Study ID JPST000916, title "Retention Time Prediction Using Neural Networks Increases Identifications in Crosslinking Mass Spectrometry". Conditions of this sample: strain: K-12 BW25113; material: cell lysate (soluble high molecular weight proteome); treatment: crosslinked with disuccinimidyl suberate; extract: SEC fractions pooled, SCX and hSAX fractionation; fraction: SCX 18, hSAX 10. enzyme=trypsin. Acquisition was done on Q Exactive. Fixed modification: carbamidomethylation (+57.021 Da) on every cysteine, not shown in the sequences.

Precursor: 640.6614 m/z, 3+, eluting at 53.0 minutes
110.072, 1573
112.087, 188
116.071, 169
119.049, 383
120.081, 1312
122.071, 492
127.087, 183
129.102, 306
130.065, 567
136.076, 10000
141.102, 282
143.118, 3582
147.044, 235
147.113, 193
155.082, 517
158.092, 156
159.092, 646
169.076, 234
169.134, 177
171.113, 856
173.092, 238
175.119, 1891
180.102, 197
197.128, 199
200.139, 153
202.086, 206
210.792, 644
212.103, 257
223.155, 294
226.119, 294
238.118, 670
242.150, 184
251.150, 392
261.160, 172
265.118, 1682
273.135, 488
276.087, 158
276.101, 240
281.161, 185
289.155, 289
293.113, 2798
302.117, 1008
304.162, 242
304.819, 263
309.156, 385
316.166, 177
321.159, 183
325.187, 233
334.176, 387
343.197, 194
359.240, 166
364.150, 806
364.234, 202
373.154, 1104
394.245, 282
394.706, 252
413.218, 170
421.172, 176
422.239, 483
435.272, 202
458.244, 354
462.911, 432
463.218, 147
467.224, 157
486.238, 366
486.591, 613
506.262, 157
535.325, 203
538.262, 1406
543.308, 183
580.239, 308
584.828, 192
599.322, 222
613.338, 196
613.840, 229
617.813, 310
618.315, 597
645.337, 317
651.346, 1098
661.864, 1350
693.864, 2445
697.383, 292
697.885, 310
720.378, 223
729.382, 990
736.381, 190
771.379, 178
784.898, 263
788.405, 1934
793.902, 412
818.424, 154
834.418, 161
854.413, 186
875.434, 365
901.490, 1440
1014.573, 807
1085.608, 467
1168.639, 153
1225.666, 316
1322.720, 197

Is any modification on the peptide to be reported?
Yes, list oxidation on M8.

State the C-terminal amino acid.
Arginine (R)

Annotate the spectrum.
110.072 = Imm-H; 112.087 = Imm-R-NH3; 127.087 = internal PG-CO; 136.076 = Imm-Y; 143.118 = a(2)+; 155.082 = internal PG; 158.092 = y(1)-NH3+; 171.113 = b(2)+; 175.119 = y(1)+; 223.155 = internal LH-CO; 226.119 = internal APG; 251.150 = internal LH; 265.118 = internal YE-CO; 276.101 = internal GM(+15.99)A; 293.113 = internal YE; 302.117 = internal PGM(+15.99); 304.162 = y(2)+; 316.166 = b(3)-H2O+; 334.176 = b(3)+; 364.150 = internal YEA; 364.234 = internal LLH; 373.154 = internal APGM(+15.99); 394.706 = y(6)++; 435.272 = internal ALLH; 463.218 = b(4)+; 467.224 = y(3)+; 486.238 = internal PGM(+15.99)AL; 538.262 = y(4)+; 543.308 = y(9)++; 599.322 = internal PGM(+15.99)ALL; 613.338 = y(11)-CH4SO++; 613.840 = y(11)-CH4SO++ isotope; 645.337 = y(11)++; 651.346 = y(5)+; 661.864 = y(12)-CH4SO++; 693.864 = y(12)++; 697.383 = y(13)-CH4SO++; 697.885 = y(13)-CH4SO++ isotope; 720.378 = y(13)-H2O++; 729.382 = y(13)++; 771.379 = y(6)-NH3+; 784.898 = y(14)-H2O++; 788.405 = y(6)+; 793.902 = y(14)++; 875.434 = y(15)++; 901.490 = y(7)+; 1014.573 = y(8)+; 1085.608 = y(9)+; 1168.639 = y(10)-CH4SO+; 1225.666 = y(11)-CH4SO+; 1322.720 = y(12)-CH4SO+

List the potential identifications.
GIYEAPGM(+15.99)ALLHIAYER
Conf.: 99%

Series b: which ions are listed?
b2, b3 and b4.

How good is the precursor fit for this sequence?
A theoretical m/z of 640.6610 puts the error at +0.7 ppm.